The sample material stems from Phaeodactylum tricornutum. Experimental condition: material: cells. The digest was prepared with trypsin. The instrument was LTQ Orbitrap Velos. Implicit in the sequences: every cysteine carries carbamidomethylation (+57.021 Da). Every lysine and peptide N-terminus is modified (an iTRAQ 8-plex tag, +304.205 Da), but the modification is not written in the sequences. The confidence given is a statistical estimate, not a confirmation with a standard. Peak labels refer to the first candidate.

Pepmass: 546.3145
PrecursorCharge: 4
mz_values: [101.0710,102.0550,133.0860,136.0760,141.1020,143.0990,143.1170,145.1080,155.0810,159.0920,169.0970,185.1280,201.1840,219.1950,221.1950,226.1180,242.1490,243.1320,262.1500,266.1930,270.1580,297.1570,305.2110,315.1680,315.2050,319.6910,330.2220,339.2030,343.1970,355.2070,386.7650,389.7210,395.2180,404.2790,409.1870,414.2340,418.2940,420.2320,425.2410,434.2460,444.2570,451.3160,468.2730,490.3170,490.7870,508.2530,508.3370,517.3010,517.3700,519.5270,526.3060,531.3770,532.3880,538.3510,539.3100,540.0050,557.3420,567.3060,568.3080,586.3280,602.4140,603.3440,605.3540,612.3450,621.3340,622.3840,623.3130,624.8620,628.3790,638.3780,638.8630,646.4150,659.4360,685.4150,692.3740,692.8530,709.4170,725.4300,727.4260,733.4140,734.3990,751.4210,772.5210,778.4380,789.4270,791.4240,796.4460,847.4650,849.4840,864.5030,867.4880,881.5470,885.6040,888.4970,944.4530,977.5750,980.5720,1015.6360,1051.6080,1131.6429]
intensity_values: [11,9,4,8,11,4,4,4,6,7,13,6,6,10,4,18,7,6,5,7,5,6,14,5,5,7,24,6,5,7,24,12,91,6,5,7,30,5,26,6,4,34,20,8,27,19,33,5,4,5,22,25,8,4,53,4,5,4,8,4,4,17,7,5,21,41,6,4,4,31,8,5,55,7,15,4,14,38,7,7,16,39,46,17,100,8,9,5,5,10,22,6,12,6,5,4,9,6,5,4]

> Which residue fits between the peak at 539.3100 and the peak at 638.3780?
Observed difference: 99.0680. Matching residue: valine (V). Residue mass: 99.0684.

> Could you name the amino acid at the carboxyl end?
Arginine [R].

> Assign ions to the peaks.
136.0760	imm. Y
242.1490	internal-AVA
262.1500	y2
305.2110	intact tag
315.1680	internal-AATA
339.2030	internal-AVPA
343.1970	internal-ASAL
395.2180	y7++
409.1870	y3
444.2570	y4-CH4SO
468.2730	b1
508.2530	y4
539.3100	b2
557.3420	y5-CH4SO
621.3340	y5
628.3790	y6-CH4SO
638.3780	b3
692.3740	y6
709.4170	b4
725.4300	y7-CH4SO
778.4380	b5-H2O
789.4270	y7
796.4460	b5
849.4840	b6-H2O
867.4880	b6
888.4970	y8
980.5720	b7
1051.6080	b8

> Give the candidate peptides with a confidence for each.
- YAVASALAATAVPALVM(ox)SR: 99%

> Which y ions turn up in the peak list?
y2, y3, y4, y5, y6, y7 and y8.

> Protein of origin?
Large ribosomal subunit protein uL4 C-terminal domain-containing protein (PHATRDRAFT_51018, B7G1Y6), residues 145 to 163 (not unique: other genes encoding it, 1).